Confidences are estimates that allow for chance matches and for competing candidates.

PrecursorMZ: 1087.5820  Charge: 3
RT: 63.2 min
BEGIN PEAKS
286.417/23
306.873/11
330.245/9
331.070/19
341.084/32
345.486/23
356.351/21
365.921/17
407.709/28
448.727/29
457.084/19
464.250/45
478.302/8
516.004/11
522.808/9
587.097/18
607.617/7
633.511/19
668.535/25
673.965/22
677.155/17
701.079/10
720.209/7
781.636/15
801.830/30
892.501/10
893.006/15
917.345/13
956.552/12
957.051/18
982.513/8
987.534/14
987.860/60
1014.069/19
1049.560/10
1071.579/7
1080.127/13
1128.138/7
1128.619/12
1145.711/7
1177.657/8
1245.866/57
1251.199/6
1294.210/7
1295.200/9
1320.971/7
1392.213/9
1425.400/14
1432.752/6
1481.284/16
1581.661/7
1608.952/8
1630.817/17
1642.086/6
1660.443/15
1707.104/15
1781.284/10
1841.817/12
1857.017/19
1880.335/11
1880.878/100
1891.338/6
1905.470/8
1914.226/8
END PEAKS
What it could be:
1. DLAPFESFVLDN[+0.9840]KPLGFPLDRPVVDALFK (fairly high)
Modifications: deamidation on N12; Chemical formula: C155H234N34O43; Monoisotopic mass: 3259.7169 Da; Mass error: +2.2 ppm; Matched intensity: 20%; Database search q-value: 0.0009; Measured neutral mass: 3259.724 Da
Assignments:
BEGIN PEAKS
286.417/23 unassigned
306.873/11 unassigned
330.245/9 unassigned
331.070/19 unassigned
341.084/32 unassigned
345.486/23 unassigned
356.351/21 unassigned
365.921/17 unassigned
407.709/28 unassigned
448.727/29 unassigned
457.084/19 unassigned
464.250/45 unassigned
478.302/8 y4
516.004/11 unassigned
522.808/9 y9++
587.097/18 unassigned
607.617/7 unassigned
633.511/19 unassigned
668.535/25 unassigned
673.965/22 unassigned
677.155/17 unassigned
701.079/10 unassigned
720.209/7 unassigned
781.636/15 unassigned
801.830/30 unassigned
892.501/10 y16++
893.006/15 y16++ iso1
917.345/13 unassigned
956.552/12 y17++
957.051/18 y17++ iso1
982.513/8 unassigned
987.534/14 unassigned
987.860/60 y26+++
1014.069/19 y18++
1049.560/10 unassigned
1071.579/7 y19++
1080.127/13 unassigned
1128.138/7 y20++
1128.619/12 unassigned
1145.711/7 unassigned
1177.657/8 y21++
1245.866/57 unassigned
1251.199/6 y22++
1294.210/7 unassigned
1295.200/9 unassigned
1320.971/7 unassigned
1392.213/9 b25++
1425.400/14 unassigned
1432.752/6 y25++
1481.284/16 y26++
1581.661/7 unassigned
1608.952/8 unassigned
1630.817/17 unassigned
1642.086/6 unassigned
1660.443/15 unassigned
1707.104/15 unassigned
1781.284/10 unassigned
1841.817/12 unassigned
1857.017/19 unassigned
1880.335/11 unassigned
1880.878/100 unassigned
1891.338/6 unassigned
1905.470/8 unassigned
1914.226/8 unassigned
END PEAKS

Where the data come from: Sample source (organism): Bombyx mori. Digest: trypsin. MS/MS acquired on LTQ Orbitrap.